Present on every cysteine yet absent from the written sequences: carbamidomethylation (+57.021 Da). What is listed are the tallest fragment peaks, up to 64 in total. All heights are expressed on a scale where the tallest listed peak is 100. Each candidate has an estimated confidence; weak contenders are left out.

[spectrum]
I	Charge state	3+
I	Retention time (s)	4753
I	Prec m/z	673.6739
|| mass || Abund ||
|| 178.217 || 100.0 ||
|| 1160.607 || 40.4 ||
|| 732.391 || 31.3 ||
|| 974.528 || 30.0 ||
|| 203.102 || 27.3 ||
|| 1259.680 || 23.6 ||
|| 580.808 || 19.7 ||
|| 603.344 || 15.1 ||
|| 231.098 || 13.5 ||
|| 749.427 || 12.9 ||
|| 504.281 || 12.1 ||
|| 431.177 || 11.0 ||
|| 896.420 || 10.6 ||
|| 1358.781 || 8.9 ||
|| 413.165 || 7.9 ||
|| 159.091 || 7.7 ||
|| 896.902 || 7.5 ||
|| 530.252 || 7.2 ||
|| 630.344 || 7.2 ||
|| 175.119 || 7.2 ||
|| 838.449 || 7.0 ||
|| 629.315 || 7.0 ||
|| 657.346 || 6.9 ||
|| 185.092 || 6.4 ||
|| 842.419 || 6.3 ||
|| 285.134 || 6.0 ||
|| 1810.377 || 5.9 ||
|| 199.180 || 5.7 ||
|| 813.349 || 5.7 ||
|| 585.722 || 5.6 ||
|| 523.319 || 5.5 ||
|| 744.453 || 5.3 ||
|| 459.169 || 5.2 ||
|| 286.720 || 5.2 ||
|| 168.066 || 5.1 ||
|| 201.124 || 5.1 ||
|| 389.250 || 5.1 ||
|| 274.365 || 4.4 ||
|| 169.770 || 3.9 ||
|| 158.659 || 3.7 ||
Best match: TEDDSLVVWK[GG]EVDLTR
Probability correct: 99%
Competing matches: none
Chemical formula: C87H139N23O32
Calculated monoisotopic mass: 2017.9956 Da
Precursor error: +2.1 ppm
Matched intensity: 50%
Source protein: Serine/threonine-protein kinase Nek9 (NEK9, Q8TD19)
Position in protein: 72-87
Species: Homo sapiens
Residues whose order the peaks leave open: T1-E2, D3-V7, L14-T15
Peak labels:
m/z 159.091: imm. W
m/z 175.119: y1
m/z 201.124: int. SL
m/z 203.102: a2
m/z 231.098: b2
m/z 389.250: y3
m/z 431.177: int. DDSL
m/z 504.281: y4
m/z 580.808: y8(2+)
m/z 603.344: y5
m/z 630.344: y9(2+)
m/z 732.391: y6
m/z 974.528: y7
m/z 1160.607: y8
m/z 1259.680: y9

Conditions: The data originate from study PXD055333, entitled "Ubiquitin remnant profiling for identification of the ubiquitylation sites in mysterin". Sample from Homo sapiens. Conditions of this sample: strain: HEK293T; material: cells; genotype: mysterin RING finger mutant (H4014N) overexpression; extract: K-ε-GG ubiquitin remnant peptide enrichment. Cleaved with trypsin. Acquisition details: instrument Orbitrap Fusion Lumos, fragmentation HCD.